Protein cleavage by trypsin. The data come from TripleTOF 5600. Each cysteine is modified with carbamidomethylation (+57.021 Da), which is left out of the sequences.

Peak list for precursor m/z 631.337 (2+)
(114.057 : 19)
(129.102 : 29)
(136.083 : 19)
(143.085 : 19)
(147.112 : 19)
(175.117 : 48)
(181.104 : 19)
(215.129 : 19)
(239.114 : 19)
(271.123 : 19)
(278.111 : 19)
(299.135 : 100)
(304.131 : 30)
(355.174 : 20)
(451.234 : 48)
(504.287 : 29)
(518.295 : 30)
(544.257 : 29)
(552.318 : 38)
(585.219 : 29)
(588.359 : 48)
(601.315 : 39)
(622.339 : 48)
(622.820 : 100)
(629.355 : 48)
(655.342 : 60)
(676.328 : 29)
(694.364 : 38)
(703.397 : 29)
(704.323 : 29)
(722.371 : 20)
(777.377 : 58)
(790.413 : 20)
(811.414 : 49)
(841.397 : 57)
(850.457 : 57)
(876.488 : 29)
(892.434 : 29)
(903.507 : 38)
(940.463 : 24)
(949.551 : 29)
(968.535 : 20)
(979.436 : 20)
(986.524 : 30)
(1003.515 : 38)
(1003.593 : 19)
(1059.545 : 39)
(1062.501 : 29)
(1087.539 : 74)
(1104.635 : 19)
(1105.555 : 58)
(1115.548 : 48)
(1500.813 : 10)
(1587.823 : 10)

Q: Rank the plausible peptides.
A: {"[Acetyl]-AQGLKDRFER": "confident"}

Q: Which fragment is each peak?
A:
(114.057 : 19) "b1"
(129.102 : 29) "?"
(136.083 : 19) "?"
(143.085 : 19) "?"
(147.112 : 19) "?"
(175.117 : 48) "y1"
(181.104 : 19) "?"
(215.129 : 19) "?"
(239.114 : 19) "?"
(271.123 : 19) "?"
(278.111 : 19) "?"
(299.135 : 100) "b3"
(304.131 : 30) "?"
(355.174 : 20) "?"
(451.234 : 48) "y3"
(504.287 : 29) "?"
(518.295 : 30) "?"
(544.257 : 29) "?"
(552.318 : 38) "?"
(585.219 : 29) "?"
(588.359 : 48) "?"
(601.315 : 39) "?"
(622.339 : 48) "precursor-H2O 2+"
(622.820 : 100) "precursor-NH3 2+"
(629.355 : 48) "?"
(655.342 : 60) "b6"
(676.328 : 29) "?"
(694.364 : 38) "?"
(703.397 : 29) "?"
(704.323 : 29) "?"
(722.371 : 20) "y5"
(777.377 : 58) "?"
(790.413 : 20) "?"
(811.414 : 49) "?"
(841.397 : 57) "?"
(850.457 : 57) "y6"
(876.488 : 29) "?"
(892.434 : 29) "?"
(903.507 : 38) "?"
(940.463 : 24) "?"
(949.551 : 29) "?"
(968.535 : 20) "?"
(979.436 : 20) "?"
(986.524 : 30) "?"
(1003.515 : 38) "y8-NH3"
(1003.593 : 19) "?"
(1059.545 : 39) "?"
(1062.501 : 29) "?"
(1087.539 : 74) "b9"
(1104.635 : 19) "?"
(1105.555 : 58) "?"
(1115.548 : 48) "?"
(1500.813 : 10) "?"
(1587.823 : 10) "?"

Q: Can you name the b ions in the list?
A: b1, b3, b6 and b9.

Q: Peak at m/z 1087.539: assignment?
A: m/z 1087.539 is b9: the first 9 residues (AQGLKDRFE), charge 1+.

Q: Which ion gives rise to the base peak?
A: m/z 299.135 is identified as b3, representing the first 3 residues (AQG), charge 1+.

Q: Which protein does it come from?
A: Receptor expression-enhancing protein (reep5, A0A9Q9WR37), residues 2 to 11 (not unique: other genes encoding it, 2).